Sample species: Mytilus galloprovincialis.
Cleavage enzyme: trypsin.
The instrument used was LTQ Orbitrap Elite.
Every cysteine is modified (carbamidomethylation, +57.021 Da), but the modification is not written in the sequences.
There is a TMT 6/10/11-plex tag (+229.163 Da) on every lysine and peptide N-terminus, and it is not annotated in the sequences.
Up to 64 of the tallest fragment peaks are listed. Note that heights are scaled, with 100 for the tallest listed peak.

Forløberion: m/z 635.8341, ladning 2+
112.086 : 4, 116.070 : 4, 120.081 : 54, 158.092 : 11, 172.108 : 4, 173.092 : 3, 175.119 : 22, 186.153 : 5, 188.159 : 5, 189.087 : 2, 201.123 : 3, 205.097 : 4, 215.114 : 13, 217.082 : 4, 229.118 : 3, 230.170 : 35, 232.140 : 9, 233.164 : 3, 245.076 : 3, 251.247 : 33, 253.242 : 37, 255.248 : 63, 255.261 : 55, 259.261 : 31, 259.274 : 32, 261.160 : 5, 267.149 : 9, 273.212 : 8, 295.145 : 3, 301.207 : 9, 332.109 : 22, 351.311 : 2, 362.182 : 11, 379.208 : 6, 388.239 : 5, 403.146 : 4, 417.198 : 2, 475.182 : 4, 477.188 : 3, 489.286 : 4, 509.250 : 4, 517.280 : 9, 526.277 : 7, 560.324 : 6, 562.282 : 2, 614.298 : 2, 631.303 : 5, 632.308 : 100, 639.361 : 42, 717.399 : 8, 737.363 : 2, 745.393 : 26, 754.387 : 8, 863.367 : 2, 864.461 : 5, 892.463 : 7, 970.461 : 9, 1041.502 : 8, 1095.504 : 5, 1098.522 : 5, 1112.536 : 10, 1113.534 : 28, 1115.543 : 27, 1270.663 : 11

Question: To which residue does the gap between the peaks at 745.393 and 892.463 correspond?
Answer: Measured gap 147.070 versus residue mass 147.068: a match to phenylalanine (F).

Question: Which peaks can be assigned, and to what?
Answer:
175.119  y1
232.140  y2
379.208  y3
526.277  y4
639.361  y5
754.387  y6
970.461  y8
301.207  b1
388.239  b2
517.280  b3
632.308  b4
745.393  b5
892.463  b6
158.092  y1-NH3
215.114  y2-NH3
362.182  y3-NH3
509.250  y4-NH3
737.363  y6-NH3
614.298  b4-H2O
273.212  a1
489.286  a3
717.399  a5
864.461  a6
1270.663  precursor
189.087  int. SE-CO
201.123  int. DI-CO
205.097  int. FG
217.082  int. SE
229.118  int. DI
233.164  int. IF-CO
245.076  int. ED
261.160  int. IF
267.149  int. FF-CO
295.145  int. FF
332.109  int. SED
112.086  imm R-NH3
120.081  imm F
230.170  tag ion

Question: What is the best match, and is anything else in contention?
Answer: ASEDIFFGR
ID confidence: 99%

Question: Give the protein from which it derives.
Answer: AFG3 family protein (MGAL_10B040840, A0A8B6DJM9), residues 613 to 621.